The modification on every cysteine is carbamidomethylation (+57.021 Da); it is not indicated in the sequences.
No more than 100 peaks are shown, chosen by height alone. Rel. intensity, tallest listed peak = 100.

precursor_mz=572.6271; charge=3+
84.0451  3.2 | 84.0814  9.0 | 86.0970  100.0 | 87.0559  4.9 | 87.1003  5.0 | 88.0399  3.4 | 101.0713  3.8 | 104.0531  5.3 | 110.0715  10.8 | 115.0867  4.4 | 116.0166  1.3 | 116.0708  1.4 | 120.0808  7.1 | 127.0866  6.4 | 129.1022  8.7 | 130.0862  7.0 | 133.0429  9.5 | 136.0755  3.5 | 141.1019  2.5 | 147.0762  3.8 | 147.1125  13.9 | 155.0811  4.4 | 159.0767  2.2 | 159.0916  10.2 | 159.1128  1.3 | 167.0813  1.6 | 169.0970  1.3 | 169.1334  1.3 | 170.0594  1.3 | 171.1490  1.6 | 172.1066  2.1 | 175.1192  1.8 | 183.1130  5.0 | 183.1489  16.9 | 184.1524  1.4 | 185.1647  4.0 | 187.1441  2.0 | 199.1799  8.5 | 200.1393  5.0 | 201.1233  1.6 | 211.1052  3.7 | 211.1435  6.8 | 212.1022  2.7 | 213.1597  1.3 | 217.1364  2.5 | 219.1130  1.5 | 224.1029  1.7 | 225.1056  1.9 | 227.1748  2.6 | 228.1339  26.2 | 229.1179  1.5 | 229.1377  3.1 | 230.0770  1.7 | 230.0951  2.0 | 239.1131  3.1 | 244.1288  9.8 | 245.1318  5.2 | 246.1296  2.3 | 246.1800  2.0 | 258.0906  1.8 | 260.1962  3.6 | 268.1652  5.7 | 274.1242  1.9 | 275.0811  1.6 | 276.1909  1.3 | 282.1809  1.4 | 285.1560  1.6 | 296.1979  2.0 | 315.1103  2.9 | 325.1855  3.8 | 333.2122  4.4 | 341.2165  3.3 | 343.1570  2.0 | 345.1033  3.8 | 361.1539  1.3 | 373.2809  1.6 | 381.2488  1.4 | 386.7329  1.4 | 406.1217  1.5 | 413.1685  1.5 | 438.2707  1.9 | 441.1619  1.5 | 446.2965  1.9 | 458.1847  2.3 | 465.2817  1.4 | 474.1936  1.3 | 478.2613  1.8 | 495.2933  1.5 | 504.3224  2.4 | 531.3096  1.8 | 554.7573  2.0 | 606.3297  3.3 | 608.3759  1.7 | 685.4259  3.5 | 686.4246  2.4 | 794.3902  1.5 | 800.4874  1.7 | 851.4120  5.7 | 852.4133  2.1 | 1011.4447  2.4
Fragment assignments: y1 = 147.11 | y2 = 246.18 | y3 = 333.21 | y4 = 446.30 | y5 = 606.33 | y7 = 794.39 | y8 = 851.41 | y9 = 1011.44 | y10²⁺ = 554.76 | b2 = 228.13 | b3 = 341.22 | b4 = 438.27 | b6 = 608.38 | y1-H2O = 129.10 | y1-NH3 = 130.09 | b2-NH3 = 211.11 | a2 = 200.14 | internal GP-CO = 127.09 | internal GP = 155.08 | internal LS-H2O = 183.11 | internal IP-CO = 183.15 | internal LS = 201.12 | internal IP = 211.14 | internal PC-CO = 230.10 | internal PC = 258.09 | internal PIG = 268.17 | internal CL = 274.12 | internal CGG = 275.08 | internal GPC = 315.11 | internal NIP = 325.19 | internal CLS = 361.15 | internal IPIG = 381.25 | internal CGGM = 406.12 | imm K-NH3 = 84.08 | imm L/I = 86.10 | imm N = 87.06 | imm M = 104.05 | imm C(cam) = 133.04 | imm L/I M+1 = 87.10 | internal IP-CO M+1 = 184.15 | b2 M+1 = 229.14 | y8 M+1 = 852.41
Leading candidate: INIPIGPCGGMCLSVK 0.99
Mass error: +1.5 ppm; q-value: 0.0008; Source protein: Frizzled-4 (FZD4, Q9ULV1); Residues: 110-125; Measured neutral mass: 1714.859 Da; Residues whose order the peaks leave open: I1-N2, I5-G6, G10-M11

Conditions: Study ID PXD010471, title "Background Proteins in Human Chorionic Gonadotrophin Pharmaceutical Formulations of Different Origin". Biological source: Homo sapiens. Protease used: trypsin. Instrument: Q Exactive, HCD.